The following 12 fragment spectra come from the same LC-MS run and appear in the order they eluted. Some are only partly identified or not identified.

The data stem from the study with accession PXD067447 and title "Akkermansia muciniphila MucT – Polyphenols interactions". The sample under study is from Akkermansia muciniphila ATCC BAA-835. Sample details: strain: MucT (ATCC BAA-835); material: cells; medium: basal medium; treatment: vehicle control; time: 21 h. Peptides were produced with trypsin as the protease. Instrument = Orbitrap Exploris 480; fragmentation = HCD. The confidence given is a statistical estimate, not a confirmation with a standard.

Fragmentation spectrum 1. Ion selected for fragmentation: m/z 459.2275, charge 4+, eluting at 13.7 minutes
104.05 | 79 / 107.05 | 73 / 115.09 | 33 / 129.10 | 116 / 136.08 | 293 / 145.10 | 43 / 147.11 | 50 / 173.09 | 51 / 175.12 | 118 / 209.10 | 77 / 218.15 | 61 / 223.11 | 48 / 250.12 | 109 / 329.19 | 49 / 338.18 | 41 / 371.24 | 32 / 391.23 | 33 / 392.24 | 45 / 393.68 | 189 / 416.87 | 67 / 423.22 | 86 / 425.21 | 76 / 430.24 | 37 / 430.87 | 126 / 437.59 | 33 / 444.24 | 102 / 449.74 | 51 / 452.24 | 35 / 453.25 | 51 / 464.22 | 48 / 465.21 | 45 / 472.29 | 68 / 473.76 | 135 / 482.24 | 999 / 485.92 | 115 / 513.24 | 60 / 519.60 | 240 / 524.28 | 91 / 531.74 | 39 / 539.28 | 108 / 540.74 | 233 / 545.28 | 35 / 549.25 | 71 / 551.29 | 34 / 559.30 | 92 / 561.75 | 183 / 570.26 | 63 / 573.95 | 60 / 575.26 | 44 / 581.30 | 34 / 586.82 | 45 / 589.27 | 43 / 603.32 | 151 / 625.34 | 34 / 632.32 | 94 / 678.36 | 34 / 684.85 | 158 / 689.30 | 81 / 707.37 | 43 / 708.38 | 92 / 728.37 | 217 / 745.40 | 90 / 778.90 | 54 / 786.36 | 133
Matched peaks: 175.12 [y1 +R] | 338.18 [y2 +Y] | 425.21 [y3 +S] | 482.24 [y4 +G] | 581.30 [y5 +V] | 678.36 [y6 +P] | 539.28 [y9++ +ERN] | 603.32 [y10++ +K] | 684.85 [y11++ +Y] | 728.37 [y12++ +S] | 485.92 [y12+++] | 778.90 [y13++ +T] | 519.60 [y13+++] | 573.95 [y14+++ +Y] | 464.22 [y4-H2O] | 465.21 [y4-NH3] | 513.24 [b8-NH3++] | 570.26 [b9-NH3++] | 250.12 [a2] | 136.08 [Imm-Y]
Ranked matches:
#1 NYTSYKERNPVGSYR: confident
Likely also present: MPNMDGPR (2+, m/z 459.20): 329.19 [y3] | 575.26 [y5] | 689.30 [y6] | 786.36 [y7]

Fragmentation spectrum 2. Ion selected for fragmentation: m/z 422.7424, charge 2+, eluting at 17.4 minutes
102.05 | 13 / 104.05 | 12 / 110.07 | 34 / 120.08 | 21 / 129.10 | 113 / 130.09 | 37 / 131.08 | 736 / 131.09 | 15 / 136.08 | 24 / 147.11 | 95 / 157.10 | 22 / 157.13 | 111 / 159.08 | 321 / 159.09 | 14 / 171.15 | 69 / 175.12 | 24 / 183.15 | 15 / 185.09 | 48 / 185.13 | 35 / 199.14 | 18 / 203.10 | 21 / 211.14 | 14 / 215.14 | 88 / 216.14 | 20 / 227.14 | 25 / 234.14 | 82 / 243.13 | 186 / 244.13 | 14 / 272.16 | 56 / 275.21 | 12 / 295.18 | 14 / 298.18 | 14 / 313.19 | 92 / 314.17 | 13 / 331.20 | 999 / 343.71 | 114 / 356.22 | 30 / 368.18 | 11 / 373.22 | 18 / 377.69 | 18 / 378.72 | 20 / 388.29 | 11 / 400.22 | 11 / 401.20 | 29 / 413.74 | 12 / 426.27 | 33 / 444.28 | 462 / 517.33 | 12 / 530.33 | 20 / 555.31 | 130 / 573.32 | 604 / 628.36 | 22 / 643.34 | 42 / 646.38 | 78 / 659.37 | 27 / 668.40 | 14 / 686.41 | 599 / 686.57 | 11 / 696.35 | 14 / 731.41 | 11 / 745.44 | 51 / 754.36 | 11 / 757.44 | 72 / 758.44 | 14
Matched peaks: 147.11 [y1 +K] | 234.14 [y2 +S] | 331.20 [y3 +P] | 444.28 [y4 +L] | 573.32 [y5 +E] | 686.41 [y6 +I] | 343.71 [y6++] | 757.44 [y7 +A] | 159.08 [b2 +SA] | 272.16 [b3 +I] | 401.20 [b4 +E] | 129.10 [y1-H2O] | 130.09 [y1-NH3] | 216.14 [y2-H2O] | 313.19 [y3-H2O] | 314.17 [y3-NH3] | 426.27 [y4-H2O] | 555.31 [y5-H2O] | 668.40 [y6-H2O] | 131.08 [a2] | 413.74 [prec-H2O++] | 157.10 [internal PS-CO] | 157.13 [internal AI-CO] | 183.15 [internal LP-CO] | 185.09 [internal PS] | 185.13 [internal AI] | 211.14 [internal LP] | 215.14 [internal IE-CO] | 243.13 [internal IE] | 298.18 [internal LPS] | 356.22 [internal IEL] | 102.05 [Imm-E]
Ranked matches:
#1 SAIELPSK: confident

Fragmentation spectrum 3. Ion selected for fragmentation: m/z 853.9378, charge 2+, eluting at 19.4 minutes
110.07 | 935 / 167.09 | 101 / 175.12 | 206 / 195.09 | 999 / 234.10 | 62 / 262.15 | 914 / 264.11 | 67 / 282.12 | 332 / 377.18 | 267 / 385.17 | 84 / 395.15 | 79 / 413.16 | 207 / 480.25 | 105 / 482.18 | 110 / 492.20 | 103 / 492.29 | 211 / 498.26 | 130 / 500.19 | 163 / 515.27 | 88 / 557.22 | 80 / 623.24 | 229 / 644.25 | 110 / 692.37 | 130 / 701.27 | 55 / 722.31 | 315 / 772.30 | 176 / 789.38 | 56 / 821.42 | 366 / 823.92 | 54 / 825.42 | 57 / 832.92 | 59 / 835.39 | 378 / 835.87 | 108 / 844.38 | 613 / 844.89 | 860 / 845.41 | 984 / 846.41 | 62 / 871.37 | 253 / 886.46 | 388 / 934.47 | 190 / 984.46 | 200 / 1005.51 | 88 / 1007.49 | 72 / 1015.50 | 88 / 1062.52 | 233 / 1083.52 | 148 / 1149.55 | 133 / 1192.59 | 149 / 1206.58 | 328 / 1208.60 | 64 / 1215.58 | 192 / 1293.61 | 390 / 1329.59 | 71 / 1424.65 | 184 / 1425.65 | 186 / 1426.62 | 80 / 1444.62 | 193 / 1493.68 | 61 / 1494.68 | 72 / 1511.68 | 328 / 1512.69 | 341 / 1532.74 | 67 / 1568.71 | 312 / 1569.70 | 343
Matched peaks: 175.12 [y1 +R] | 492.29 [y4 +GLF] | 692.37 [y6 +AE] | 821.42 [y7 +E] | 1007.49 [y9 +AD] | 1192.59 [y11 +GK] | 515.27 [b4] | 886.46 [b8] | 1015.50 [b9 +E] | 1215.58 [b11 +AE] | 1532.74 [b14 +GLF] | 845.41 [prec-NH3++]
Ranked matches:
#1 LMNRGKADEAEGLFR: probable
Likely also present: HGSMSGSGAVIVMDDSR (2+, m/z 853.38): 195.09 [b2] | 262.15 [y2] | 282.12 [b3] | 377.18 [y3] | 413.16 [b4] | 492.20 [y4] | 500.19 [b5] | 623.24 [y5] | 644.25 [b7] | 701.27 [b8] | 722.31 [y6] | 772.30 [b9] | 835.39 [y7] | 871.37 [b10] | 934.47 [y8] | 984.46 [b11] | 1005.51 [y9] | 1062.52 [y10] | 1083.52 [b12] | 1149.55 [y11] | 1206.58 [y12] | 1293.61 [y13] | 1329.59 [b14] | 1424.65 [y14] | 1444.62 [b15] | 1511.68 [y15] | 1568.71 [y16]

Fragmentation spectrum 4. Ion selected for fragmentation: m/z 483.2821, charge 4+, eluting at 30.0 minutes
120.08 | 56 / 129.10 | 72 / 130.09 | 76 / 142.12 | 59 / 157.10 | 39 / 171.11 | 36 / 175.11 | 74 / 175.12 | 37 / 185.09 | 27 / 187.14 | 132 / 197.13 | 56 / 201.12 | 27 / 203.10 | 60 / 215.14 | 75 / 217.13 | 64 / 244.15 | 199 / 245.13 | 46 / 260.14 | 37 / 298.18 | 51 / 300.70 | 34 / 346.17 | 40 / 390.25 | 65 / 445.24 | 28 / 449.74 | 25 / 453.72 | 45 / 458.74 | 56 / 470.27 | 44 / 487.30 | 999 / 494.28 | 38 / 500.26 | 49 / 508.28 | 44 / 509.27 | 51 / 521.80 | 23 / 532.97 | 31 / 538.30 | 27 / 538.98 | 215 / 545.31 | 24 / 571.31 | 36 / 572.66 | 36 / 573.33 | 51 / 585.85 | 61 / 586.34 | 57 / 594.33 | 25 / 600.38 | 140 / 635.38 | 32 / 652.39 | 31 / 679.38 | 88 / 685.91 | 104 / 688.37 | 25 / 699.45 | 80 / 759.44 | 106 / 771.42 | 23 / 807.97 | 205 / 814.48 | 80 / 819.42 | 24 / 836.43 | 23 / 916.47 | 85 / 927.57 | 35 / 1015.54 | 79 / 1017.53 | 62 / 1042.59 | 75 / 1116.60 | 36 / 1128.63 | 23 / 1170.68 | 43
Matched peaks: 175.12 [y1 +R] | 390.25 [y3 +SK] | 487.30 [y4 +P] | 244.15 [y4++] | 600.38 [y5 +L] | 300.70 [y5++] | 699.45 [y6 +V] | 814.48 [y7 +D] | 927.57 [y8 +I] | 1042.59 [y9 +D] | 521.80 [y9++] | 1170.68 [y10 +K] | 585.85 [y10++] | 635.38 [y11++ +V] | 685.91 [y12++ +T] | 759.44 [y13++ +F] | 807.97 [y14++ +P] | 538.98 [y14+++] | 572.66 [y15+++ +T] | 215.14 [b2 +IT] | 470.27 [y4-NH3] | 197.13 [b2-H2O] | 298.18 [b3-H2O] | 187.14 [a2] | 157.10 [internal PS-CO] | 175.11 [internal TT-CO] | 185.09 [internal PS] | 201.12 [internal TV] | 203.10 [internal TT] | 217.13 [internal PF-CO] | 245.13 [internal PF] | 346.17 [internal TPF] | 445.24 [internal PFTV] | 688.37 [internal PFTVKD] | 120.08 [Imm-F]
Ranked matches:
#1 ITTPFTVKDIDVLPSKR: confident

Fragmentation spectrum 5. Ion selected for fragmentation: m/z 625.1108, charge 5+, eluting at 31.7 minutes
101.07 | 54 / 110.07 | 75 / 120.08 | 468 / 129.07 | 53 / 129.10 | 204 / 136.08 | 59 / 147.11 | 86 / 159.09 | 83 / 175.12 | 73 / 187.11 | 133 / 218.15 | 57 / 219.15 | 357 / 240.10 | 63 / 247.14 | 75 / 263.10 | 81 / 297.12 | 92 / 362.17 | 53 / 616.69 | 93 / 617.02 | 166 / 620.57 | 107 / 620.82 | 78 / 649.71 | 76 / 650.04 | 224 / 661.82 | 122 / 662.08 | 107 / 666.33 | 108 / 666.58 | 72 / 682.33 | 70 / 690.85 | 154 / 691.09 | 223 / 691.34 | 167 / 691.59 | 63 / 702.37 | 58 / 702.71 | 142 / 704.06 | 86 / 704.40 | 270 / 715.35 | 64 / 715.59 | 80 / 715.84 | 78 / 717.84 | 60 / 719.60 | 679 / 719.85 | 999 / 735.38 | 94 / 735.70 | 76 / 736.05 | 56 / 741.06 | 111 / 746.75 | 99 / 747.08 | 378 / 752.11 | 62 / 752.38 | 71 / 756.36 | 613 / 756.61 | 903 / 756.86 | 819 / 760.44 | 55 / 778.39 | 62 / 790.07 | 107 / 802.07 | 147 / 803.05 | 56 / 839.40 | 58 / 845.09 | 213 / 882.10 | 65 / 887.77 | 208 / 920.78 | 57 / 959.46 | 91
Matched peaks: 147.11 [y1 +K] | 218.15 [y2 +A] | 682.33 [y12++] | 717.84 [y13++ +A] | 735.38 [y20+++] | 778.39 [y21+++ +E] | 802.07 [y22+++ +A] | 845.09 [y23+++ +E] | 887.77 [y24+++ +Q] | 920.78 [y25+++ +V] | 247.14 [b2 +VF] | 362.17 [b3 +D] | 129.10 [y1-H2O] | 219.15 [a2] | 101.07 [Imm-Q] | 120.08 [Imm-F]
Ranked matches:
#1 VFDVQEAEKRQSQAAAEEVMRQCQAAAK: probable

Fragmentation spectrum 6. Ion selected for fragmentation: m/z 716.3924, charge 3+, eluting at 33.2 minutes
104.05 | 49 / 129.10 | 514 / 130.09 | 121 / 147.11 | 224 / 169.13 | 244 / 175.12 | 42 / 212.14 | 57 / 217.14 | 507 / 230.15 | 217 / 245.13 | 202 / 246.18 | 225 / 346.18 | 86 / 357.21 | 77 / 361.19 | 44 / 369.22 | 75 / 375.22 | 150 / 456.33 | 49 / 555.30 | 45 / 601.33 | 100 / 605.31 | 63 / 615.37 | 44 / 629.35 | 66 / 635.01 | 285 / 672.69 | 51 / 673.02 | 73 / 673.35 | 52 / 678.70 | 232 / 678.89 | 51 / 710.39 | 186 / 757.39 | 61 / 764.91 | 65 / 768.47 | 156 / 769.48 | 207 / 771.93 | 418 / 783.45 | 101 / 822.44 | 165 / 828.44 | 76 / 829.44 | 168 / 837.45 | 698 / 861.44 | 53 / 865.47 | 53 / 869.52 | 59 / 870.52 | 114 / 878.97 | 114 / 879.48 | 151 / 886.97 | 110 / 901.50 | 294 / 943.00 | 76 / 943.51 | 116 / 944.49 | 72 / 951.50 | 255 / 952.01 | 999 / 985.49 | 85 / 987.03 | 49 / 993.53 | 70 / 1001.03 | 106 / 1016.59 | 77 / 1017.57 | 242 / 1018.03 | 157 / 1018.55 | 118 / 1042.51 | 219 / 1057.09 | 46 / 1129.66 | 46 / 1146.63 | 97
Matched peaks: 147.11 [y1 +K] | 246.18 [y2 +V] | 375.22 [y3 +E] | 1129.66 [y9] | 678.89 [y11++ +QV] | 771.93 [y13++ +GE] | 837.45 [y14++ +M] | 901.50 [y15++ +K] | 601.33 [y15+++] | 952.01 [y16++ +T] | 635.01 [y16+++] | 678.70 [y17+++ +M] | 245.13 [b2 +IM] | 346.18 [b3 +T] | 605.31 [b5 +KM] | 886.97 [b15++] | 951.50 [b16++ +E] | 1001.03 [b17++ +V] | 129.10 [y1-H2O] | 130.09 [y1-NH3] | 357.21 [y3-H2O] | 828.44 [y14-H2O++] | 943.51 [y16-NH3++] | 217.14 [a2] | 710.39 [prec-H2O+++] | 212.14 [internal TK-H2O] | 230.15 [internal TK] | 361.19 [internal MTK] | 104.05 [Imm-M]
Ranked matches:
#1 IMTKMGEQVLKRLEDEVK: confident
Likely also present: KITIPDPNNIGPMTTWPPR (3+, m/z 716.71): 175.12 [y1] | 369.22 [y3] | 555.30 [y4] | 985.49 [y8] | 993.53 [b9] | 1042.51 [y9]

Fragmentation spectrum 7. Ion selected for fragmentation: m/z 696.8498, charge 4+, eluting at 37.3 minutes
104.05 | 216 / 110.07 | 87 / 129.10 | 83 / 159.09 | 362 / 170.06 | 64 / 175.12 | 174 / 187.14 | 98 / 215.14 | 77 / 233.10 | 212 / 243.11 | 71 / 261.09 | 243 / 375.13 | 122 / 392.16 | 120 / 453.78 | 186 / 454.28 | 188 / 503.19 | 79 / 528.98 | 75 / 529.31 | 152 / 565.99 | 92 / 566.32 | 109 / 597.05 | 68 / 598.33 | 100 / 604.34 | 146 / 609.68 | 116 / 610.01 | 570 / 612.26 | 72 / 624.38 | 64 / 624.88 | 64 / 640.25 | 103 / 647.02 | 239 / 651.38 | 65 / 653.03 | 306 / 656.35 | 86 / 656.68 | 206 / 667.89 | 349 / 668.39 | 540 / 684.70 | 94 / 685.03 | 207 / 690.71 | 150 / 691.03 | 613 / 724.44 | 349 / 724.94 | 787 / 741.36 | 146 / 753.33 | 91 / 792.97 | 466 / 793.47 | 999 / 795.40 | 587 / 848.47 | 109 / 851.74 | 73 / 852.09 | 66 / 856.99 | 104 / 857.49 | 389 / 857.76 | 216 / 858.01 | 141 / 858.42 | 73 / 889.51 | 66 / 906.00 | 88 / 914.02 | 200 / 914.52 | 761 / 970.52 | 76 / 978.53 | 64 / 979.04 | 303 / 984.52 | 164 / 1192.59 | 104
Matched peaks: 741.36 [y6] | 1192.59 [y20++] | 795.40 [y20+++] | 215.14 [b2 +IT] | 187.14 [a2] | 104.05 [Imm-M] | 110.07 [Imm-H] | 159.09 [Imm-W]
Ranked matches:
#1 ITWPEDISRAEMLMELKHLRNDS: possible
Likely also present: MENQHLSLLDRVYTVLR (3+, m/z 696.37): 175.12 [y1] | 261.09 [b2] | 375.13 [b3] | 503.19 [b4] | 640.25 [b5] | 651.38 [y5] | 753.33 [b6]

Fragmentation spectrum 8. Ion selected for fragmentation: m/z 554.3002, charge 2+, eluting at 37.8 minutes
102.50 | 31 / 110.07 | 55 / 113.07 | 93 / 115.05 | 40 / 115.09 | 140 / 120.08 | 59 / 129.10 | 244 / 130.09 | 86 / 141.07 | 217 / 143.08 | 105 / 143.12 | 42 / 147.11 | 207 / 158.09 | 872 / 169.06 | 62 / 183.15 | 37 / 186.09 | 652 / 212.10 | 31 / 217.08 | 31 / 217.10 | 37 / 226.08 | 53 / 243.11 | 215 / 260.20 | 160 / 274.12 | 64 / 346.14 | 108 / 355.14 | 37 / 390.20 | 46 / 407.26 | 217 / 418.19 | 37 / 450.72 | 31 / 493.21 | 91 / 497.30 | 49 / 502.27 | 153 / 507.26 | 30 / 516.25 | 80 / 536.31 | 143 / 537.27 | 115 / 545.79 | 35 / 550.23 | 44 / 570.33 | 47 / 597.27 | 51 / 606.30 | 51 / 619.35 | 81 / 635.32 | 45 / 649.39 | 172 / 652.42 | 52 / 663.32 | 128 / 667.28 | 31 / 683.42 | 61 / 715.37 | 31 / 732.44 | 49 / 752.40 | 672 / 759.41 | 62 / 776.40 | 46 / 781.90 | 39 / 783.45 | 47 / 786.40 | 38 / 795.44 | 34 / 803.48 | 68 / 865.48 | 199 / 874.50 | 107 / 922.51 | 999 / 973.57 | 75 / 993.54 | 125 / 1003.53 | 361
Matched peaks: 147.11 [y1 +K] | 260.20 [y2 +L] | 407.26 [y3 +F] | 536.31 [y4 +E] | 649.39 [y5 +L] | 752.40 [y6 +C] | 865.48 [y7 +L] | 922.51 [y8 +G] | 993.54 [y9 +A] | 186.09 [b2 +NA] | 243.11 [b3 +G] | 129.10 [y1-H2O] | 130.09 [y1-NH3] | 169.06 [b2-NH3] | 226.08 [b3-NH3] | 158.09 [a2] | 545.79 [prec-NH3++] | 217.10 [internal LC] | 274.12 [internal GLC] | 346.14 [internal CLE] | 390.20 [internal LEF] | 493.21 [internal CLEF] | 120.08 [Imm-F]
Ranked matches:
#1 NAGLCLEFLK: confident
Likely also present: AATDEAKVAALMEVLK (3+, m/z 553.97): 143.08 [b2] | 619.35 [y5] | 786.40 [b8] | 874.50 [y8] | 973.57 [y9]

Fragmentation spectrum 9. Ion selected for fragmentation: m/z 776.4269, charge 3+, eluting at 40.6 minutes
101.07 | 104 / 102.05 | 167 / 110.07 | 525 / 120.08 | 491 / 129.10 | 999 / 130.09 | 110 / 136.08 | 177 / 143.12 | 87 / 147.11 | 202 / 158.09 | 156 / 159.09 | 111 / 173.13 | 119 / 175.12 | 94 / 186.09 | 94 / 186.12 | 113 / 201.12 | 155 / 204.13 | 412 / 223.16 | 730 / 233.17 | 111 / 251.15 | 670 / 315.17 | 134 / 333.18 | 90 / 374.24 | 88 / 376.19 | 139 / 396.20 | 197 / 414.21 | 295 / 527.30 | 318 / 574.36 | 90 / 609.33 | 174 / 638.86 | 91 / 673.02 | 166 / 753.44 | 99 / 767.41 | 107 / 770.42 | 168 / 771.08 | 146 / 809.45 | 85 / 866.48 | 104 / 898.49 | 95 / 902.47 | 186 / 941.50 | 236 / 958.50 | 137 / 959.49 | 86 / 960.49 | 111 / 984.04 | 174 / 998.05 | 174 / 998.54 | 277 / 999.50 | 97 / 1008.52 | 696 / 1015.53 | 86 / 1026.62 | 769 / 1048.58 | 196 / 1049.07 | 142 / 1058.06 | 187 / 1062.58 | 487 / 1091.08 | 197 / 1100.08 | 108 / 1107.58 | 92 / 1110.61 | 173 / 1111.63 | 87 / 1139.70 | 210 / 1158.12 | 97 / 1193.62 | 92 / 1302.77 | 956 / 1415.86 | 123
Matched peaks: 147.11 [y1 +K] | 204.13 [y2 +G] | 333.18 [y3 +E] | 609.33 [y12++] | 1107.58 [y21++] | 1110.61 [b10] | 941.50 [b18++] | 998.05 [b19++ +L] | 1062.58 [b20++ +E] | 1091.08 [b21++ +G] | 129.10 [y1-H2O] | 130.09 [y1-NH3] | 186.12 [y2-H2O] | 315.17 [y3-H2O] | 958.50 [y10-NH3] | 770.42 [prec-H2O+++] | 102.05 [Imm-E] | 998.54 [b19++ 13C]
Ranked matches:
#1 IARDLALLEDLERTAGGSLEGK: probable
Likely also present: HIYLPELLSINIK (2+, m/z 776.96): 251.15 [b2] | 374.24 [y3] | 414.21 [b3] | 527.30 [b4] | 574.36 [y5] | 866.48 [b7] | 1026.62 [y9] | 1139.70 [y10] | 1302.77 [y11]

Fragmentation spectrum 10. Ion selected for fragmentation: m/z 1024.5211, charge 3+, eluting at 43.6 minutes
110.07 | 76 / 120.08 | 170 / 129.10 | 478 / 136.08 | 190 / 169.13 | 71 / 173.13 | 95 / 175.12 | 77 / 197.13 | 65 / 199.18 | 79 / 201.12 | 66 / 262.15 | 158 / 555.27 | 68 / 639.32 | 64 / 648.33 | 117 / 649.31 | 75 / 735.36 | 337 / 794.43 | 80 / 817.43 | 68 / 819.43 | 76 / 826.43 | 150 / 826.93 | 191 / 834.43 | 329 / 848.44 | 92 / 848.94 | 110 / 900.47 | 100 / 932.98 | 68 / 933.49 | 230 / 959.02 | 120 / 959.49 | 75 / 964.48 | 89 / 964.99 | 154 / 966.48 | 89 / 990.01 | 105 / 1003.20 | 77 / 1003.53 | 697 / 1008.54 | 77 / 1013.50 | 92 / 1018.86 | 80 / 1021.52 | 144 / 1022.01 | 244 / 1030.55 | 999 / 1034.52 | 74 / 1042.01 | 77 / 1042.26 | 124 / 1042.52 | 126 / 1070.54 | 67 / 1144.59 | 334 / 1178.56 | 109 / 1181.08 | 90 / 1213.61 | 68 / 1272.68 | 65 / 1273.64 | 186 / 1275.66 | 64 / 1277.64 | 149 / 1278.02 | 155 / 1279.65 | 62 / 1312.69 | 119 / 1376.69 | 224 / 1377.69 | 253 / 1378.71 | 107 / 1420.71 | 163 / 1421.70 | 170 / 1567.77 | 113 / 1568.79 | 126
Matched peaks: 175.12 [y1 +R] | 262.15 [y2 +S] | 648.33 [y6] | 735.36 [y7 +S] | 834.43 [y8 +V] | 933.49 [y9 +V] | 1030.55 [y10 +P] | 1144.59 [y11 +N] | 1273.64 [y12 +E] | 1420.71 [y13 +F] | 1567.77 [y14 +F] | 848.44 [y15++ +K] | 1378.71 [y24++] | 201.12 [b2 +SL] | 819.43 [b7] | 966.48 [b8 +M(+15.99)] | 1178.56 [b10 +PD] | 639.32 [b11++ +V] | 1376.69 [b12 +V] | 826.43 [b14++ +KF] | 964.48 [b16++ +FE] | 1021.52 [b17++ +N] | 1213.61 [b11-CH4SO] | 1312.69 [b12-CH4SO] | 817.43 [b14-H2O++] | 173.13 [a2] | 1018.86 [prec-NH3+++] | 169.13 [internal PV-CO] | 197.13 [internal PV] | 120.08 [Imm-F] | 136.08 [Imm-Y] | 826.93 [b14++ 13C] | 848.94 [y15++ 13C] | 964.99 [b16++ 13C] | 1022.01 [b17++ 13C] | 1377.69 [b12 13C] | 1421.70 [y13 13C] | 1568.79 [y14 13C]
Ranked matches:
#1 SLDAYLRM(+15.99)PDVVKFFENPVVSSAVESR: confident

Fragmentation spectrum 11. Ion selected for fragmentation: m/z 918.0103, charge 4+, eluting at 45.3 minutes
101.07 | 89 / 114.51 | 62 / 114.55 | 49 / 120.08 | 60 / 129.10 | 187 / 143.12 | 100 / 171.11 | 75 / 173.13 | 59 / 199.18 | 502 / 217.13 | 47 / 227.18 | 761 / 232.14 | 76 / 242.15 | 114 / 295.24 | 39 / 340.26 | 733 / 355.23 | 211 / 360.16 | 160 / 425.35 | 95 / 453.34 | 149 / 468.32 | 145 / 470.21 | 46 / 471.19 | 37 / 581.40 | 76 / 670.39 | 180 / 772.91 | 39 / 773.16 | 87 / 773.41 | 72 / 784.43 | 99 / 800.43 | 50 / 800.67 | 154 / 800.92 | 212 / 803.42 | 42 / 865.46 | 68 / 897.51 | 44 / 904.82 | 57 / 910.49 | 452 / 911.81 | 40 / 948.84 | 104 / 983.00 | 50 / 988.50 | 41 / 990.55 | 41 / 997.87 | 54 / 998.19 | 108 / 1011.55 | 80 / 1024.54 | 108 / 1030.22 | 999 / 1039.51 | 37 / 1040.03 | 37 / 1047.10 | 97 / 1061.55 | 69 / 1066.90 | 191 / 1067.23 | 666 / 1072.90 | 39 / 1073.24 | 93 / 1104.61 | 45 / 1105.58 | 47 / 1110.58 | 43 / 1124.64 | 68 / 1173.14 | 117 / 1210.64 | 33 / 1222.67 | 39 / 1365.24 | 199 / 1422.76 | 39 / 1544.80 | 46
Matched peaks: 232.14 [y2 +GR] | 670.39 [y6] | 784.43 [y7 +N] | 897.51 [y8 +L] | 1011.55 [y9 +N] | 990.55 [y18++] | 1047.10 [y19++ +I] | 1104.61 [y20++ +D] | 1173.14 [y21++ +H] | 1222.67 [y22++ +V] | 1365.24 [y25++ +PST] | 910.49 [y25+++] | 1422.76 [y26++ +D] | 948.84 [y26+++] | 997.87 [y27+++ +F] | 1544.80 [y28++ +P] | 1030.22 [y28+++] | 1072.90 [y29+++ +Q] | 1110.58 [y30+++ +I] | 227.18 [b2 +LI] | 340.26 [b3 +L] | 453.34 [b4 +I] | 581.40 [b5 +Q] | 1124.64 [b10] | 865.46 [b16-NH3++] | 199.18 [a2] | 425.35 [a4] | 143.12 [internal IG-CO] | 171.11 [internal IG] | 242.15 [internal IQ] | 355.23 [internal LIQ] | 360.16 [internal PFD] | 468.32 [internal ILIQ] | 101.07 [Imm-Q] | 120.08 [Imm-F] | 998.19 [y27+++ 13C] | 1073.24 [y29+++ 13C]
Ranked matches:
#1 LILIQPFDPSTVHDIGRAINESKLNLNPLVEGR: confident

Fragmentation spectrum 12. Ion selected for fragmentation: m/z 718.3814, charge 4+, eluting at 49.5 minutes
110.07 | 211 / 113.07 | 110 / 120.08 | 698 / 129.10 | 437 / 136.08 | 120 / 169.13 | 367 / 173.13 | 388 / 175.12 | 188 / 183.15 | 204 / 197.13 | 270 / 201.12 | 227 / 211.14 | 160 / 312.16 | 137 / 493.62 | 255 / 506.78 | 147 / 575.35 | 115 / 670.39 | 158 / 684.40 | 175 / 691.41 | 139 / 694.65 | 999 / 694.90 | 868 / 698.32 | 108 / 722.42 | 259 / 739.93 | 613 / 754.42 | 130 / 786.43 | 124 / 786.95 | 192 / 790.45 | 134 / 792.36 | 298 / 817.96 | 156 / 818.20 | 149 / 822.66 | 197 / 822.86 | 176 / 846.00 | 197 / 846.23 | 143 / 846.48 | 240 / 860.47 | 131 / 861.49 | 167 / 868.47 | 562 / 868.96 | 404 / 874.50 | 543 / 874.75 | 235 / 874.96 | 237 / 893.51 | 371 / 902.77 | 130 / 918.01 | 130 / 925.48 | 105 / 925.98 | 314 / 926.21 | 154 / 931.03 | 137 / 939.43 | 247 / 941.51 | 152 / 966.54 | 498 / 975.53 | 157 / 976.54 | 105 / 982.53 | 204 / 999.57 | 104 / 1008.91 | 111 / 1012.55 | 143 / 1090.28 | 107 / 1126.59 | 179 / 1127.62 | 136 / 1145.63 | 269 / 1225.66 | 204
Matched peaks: 175.12 [y1 +R] | 975.53 [y8] | 1145.63 [y10 +GI] | 754.42 [y13++ +FSK] | 868.47 [y15++ +DL] | 918.01 [y16++ +V] | 966.54 [y17++ +P] | 792.36 [b7] | 939.43 [b8 +F] | 1127.62 [y10-H2O] | 312.16 [internal PVD] | 110.07 [Imm-H] | 120.08 [Imm-F]
Ranked matches:
#1 IHSPNENFPVDLFSKGIDMSQILLR: probable